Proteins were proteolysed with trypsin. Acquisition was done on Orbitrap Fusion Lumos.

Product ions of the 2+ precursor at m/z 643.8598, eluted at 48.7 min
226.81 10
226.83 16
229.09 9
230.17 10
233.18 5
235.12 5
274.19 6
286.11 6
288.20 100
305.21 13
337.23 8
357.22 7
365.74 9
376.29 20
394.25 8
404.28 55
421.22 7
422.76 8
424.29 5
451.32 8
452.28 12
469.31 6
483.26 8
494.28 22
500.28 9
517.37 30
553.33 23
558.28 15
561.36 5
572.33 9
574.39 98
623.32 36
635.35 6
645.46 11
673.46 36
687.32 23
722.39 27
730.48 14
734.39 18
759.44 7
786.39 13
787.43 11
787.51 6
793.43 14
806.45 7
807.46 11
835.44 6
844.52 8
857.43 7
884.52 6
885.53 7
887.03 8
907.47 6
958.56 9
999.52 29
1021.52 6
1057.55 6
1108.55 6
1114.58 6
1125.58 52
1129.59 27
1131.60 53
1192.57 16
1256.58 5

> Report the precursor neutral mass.
Neutral mass = 2 × (m/z − 1.00728) = 1285.705 Da.

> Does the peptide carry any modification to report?
Yes. Modification entry: a TMTpro tag on the N-terminus.

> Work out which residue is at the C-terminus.
Arginine, written R.

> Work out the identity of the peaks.
  288.20 y2
  500.28 y4
  734.39 y6
  835.44 y7
  452.28 b1
  553.33 b2
  999.52 b6
  483.26 y4-NH3
  424.29 a1
  635.35 p-NH3^2
  305.21 whole tag

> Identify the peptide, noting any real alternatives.
(tmtpro)-FTPHPDLR
Assignment confidence: 0.90
Apparently also in the isolation window: (tmtpro)-VIGVGGGGGNAVEHM(ox)VR [z=3] - y2 274.19, y3 421.22, b2 517.37, y4 558.28, b3 574.39, b4 673.46, y5 687.32, b5 730.48, y6 786.39, b7 844.52, y7 857.43, b9 958.56, y13 1256.58